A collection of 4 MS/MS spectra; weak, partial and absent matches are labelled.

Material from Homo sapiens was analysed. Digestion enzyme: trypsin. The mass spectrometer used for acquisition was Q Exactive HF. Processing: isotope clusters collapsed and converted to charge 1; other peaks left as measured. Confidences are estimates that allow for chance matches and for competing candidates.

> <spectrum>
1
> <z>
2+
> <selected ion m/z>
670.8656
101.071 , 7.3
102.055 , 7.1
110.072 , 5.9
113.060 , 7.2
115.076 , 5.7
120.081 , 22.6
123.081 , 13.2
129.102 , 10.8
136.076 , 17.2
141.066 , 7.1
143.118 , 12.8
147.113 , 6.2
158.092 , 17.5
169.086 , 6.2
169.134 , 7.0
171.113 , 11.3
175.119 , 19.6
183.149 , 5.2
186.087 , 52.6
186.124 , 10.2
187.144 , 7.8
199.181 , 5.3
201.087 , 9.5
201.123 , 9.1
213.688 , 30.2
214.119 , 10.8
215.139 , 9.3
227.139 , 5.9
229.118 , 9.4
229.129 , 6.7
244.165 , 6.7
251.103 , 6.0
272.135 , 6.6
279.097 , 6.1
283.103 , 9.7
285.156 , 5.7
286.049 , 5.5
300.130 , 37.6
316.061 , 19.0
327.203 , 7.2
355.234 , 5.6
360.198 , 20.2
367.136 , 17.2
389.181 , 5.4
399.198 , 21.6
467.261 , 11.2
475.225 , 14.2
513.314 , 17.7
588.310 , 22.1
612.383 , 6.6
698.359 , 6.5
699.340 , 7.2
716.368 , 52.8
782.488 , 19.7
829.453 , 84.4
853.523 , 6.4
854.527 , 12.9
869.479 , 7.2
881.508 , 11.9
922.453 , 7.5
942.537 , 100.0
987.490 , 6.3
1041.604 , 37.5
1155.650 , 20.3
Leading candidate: NANVLLQIDNAR
Chance of being right: 90%
Not ruled out: NANVILQIDNAR, 5%
The sequence fits with Ile and with Leu.
Modifications: none
Calculated monoisotopic mass: 1339.7208 Da
Mass error: -3.1 ppm
Bonds covered: 9 of 11
Neutral mass: 1339.717 Da
Order not fixed by the main ion series: N1-A2, N10-A11
Assigned peaks (best match): y1 = 175.119 | y3 = 360.198 | y4 = 475.225 | y5 = 588.310 | y6 = 716.368 | y7 = 829.453 | y8 = 942.537 | y9 = 1041.604 | y10 = 1155.650 | b2 = 186.087 | b3 = 300.130 | b4 = 399.198 | y2-NH3 = 229.129 | y6-H2O = 698.359 | y6-NH3 = 699.340 | b3-NH3 = 283.103 | a2 = 158.092 | a3 = 272.135 | NV-CO internal = 186.124 | ID-CO internal = 201.123 | NV internal = 214.119 | ID internal = 229.118 | ANV internal = 285.156 | NVL internal = 327.203 | LLQ internal = 355.234 | imm(Q) = 101.071

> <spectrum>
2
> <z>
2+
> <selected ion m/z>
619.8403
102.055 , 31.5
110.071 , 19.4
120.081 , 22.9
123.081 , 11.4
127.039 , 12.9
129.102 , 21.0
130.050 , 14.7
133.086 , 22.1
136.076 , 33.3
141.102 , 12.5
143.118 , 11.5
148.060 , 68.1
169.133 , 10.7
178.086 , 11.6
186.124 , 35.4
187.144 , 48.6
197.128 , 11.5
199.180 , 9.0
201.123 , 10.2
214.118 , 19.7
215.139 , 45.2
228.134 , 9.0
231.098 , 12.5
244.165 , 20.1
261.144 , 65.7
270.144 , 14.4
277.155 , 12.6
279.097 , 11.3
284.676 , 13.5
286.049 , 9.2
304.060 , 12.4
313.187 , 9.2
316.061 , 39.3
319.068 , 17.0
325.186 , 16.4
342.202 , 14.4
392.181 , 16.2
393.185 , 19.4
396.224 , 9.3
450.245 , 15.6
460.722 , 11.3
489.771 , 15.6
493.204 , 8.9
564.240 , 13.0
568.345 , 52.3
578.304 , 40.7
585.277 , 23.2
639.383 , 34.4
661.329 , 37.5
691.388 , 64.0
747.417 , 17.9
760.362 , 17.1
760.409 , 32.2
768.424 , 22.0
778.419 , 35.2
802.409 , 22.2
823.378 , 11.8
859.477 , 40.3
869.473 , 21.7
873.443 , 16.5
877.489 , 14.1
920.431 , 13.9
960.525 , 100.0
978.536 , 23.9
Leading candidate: NVVHQLSVTLE
Chance of being right: 99%
Modifications: none
Calculated monoisotopic mass: 1237.6667 Da
Mass error: -0.5 ppm
Bonds covered: 9 of 10
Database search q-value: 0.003
Neutral mass: 1237.666 Da
Order not fixed by the main ion series: N1-V2
Assigned peaks: y1 = 148.060 | y2 = 261.144 | b2 = 214.118 | b3 = 313.187 | b4 = 450.245 | b5 = 578.304 | b6 = 691.388 | b7 = 778.419 | b8 = 877.489 | b9 = 978.536 | b9++ = 489.771 | y1-H2O = 130.050 | b7-H2O = 760.409 | b8-H2O = 859.477 | b9-H2O = 960.525 | a2 = 186.124 | TL-CO internal = 187.144 | TL-H2O internal = 197.128 | LS internal = 201.123 | TL internal = 215.139 | imm(E) = 102.055 | imm(H) = 110.071

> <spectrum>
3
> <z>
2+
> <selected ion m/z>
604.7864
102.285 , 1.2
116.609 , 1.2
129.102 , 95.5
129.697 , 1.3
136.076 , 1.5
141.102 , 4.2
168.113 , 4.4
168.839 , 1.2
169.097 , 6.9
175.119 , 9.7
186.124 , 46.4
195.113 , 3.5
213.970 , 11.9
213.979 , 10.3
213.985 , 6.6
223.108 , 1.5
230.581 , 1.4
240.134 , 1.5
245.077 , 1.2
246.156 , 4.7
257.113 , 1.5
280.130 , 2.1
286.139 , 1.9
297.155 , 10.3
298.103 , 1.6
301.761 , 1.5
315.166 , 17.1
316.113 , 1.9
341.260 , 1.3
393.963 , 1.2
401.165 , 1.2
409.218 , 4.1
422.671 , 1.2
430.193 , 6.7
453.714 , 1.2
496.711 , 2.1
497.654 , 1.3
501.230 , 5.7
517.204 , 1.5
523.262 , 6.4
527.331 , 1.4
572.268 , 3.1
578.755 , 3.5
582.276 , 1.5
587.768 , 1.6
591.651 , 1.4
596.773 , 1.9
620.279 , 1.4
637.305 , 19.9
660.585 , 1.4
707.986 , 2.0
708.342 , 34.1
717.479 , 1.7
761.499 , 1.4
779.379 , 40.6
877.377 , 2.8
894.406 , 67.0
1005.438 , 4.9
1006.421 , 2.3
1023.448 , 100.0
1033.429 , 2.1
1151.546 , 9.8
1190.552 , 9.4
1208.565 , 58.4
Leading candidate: GKEDAANNYAR
Chance of being right: 99%
Modifications: none
Calculated monoisotopic mass: 1207.5582 Da
Mass error: +0.1 ppm
Bonds covered: 10 of 10
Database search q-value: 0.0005
Neutral mass: 1207.558 Da
Order not fixed by the main ion series: none
Assigned peaks: y1 = 175.119 | y2 = 246.156 | y3 = 409.218 | y4 = 523.262 | y5 = 637.305 | y6 = 708.342 | y7 = 779.379 | y8 = 894.406 | y9 = 1023.448 | y10 = 1151.546 | b2 = 186.124 | b3 = 315.166 | b4 = 430.193 | b5 = 501.230 | b6 = 572.268 | y5-NH3 = 620.279 | y8-NH3 = 877.377 | y9-H2O = 1005.438 | y9-NH3 = 1006.421 | b2-H2O = 168.113 | b2-NH3 = 169.097 | b3-H2O = 297.155 | prec = 1208.565 | ED internal = 245.077 | EDA-H2O internal = 298.103 | EDA internal = 316.113 | imm(Y) = 136.076

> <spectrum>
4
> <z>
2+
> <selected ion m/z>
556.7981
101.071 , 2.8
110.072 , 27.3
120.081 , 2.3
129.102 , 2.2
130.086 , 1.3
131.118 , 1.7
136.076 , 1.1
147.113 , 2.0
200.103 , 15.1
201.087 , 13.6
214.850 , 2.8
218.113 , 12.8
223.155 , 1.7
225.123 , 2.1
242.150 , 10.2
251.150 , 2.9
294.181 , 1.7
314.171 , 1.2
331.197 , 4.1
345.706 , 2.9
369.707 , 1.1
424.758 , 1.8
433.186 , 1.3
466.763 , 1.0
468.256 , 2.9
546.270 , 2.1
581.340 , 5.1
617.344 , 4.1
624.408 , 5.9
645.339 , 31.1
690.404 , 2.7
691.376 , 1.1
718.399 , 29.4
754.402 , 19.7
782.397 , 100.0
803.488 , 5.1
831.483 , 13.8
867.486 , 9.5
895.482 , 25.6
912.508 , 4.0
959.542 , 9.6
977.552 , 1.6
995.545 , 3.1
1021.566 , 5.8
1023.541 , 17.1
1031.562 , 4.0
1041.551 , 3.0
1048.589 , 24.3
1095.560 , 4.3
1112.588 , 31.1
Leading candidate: M[+15.9949]REIVHIQA
Chance of being right: 50%
Not ruled out: M[+15.9949]REIVHLQA, 50%
The sequence fits with Ile and with Leu.
Neutral mass: 1111.582 Da
Assigned peaks (best match): y2 = 218.113 | y3 = 331.197 | y4 = 468.256 | b3 = 433.186 | b4 = 546.270 | b5 = 645.339 | b6 = 782.397 | b7 = 895.482 | b8 = 1023.541 | y2-H2O = 200.103 | y2-NH3 = 201.087 | y3-NH3 = 314.171 | b5-CH4SO = 581.340 | b6-CH4SO = 718.399 | b7-CH4SO = 831.483 | b8-CH4SO = 959.542 | a5 = 617.344 | a6 = 754.402 | a7 = 867.486 | a8 = 995.545 | prec = 1112.588 | HI-CO internal = 223.155 | IQ internal = 242.150 | HI internal = 251.150 | imm(Q) = 101.071 | imm(H) = 110.072